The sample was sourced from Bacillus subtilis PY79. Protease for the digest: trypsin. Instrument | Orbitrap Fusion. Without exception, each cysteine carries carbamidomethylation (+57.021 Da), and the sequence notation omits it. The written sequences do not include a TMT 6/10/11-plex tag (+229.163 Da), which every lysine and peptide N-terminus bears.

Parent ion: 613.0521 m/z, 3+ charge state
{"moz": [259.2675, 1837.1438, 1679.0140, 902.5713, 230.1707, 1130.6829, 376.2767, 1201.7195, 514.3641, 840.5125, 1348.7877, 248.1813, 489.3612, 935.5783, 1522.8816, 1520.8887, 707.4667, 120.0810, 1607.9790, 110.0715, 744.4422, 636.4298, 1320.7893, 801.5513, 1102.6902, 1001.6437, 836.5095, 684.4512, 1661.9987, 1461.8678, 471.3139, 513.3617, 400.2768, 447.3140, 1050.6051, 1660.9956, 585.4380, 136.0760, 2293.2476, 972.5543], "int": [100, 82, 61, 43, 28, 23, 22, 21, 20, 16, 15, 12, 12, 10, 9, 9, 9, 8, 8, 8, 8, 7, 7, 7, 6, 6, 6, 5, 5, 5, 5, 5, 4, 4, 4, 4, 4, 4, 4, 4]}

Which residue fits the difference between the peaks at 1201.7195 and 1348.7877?
The gap comes to 147.0682. The residue that fits is phenylalanine (F), residue mass 147.0684.

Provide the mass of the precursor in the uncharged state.
By the relation M = (m/z − 1.00728) × 3, M is 1836.134 Da.

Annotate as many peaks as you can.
[(120.0810, "F immonium"), (230.1707, "whole tag"), (376.2767, "y1"), (489.3612, "y2"), (636.4298, "y3"), (707.4667, "y4"), (836.5095, "y5"), (902.5713, "b4"), (935.5783, "y6"), (1001.6437, "b5"), (1050.6051, "y7"), (1102.6902, "a6"), (1130.6829, "b6"), (1201.7195, "b7"), (1320.7893, "a8"), (1348.7877, "b8"), (1461.8678, "b9"), (1837.1438, "precursor")]

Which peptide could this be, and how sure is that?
{"SLKDVEAFLK": "high"}

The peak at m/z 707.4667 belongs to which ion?
That's y4 at m/z 707.4667, in other words the last 4 residues (AFLK), charge 1+.

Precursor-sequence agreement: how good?
Calculated m/z: 613.0516; error: +0.8 ppm.

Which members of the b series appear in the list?
b4, b5, b6, b7, b8 and b9.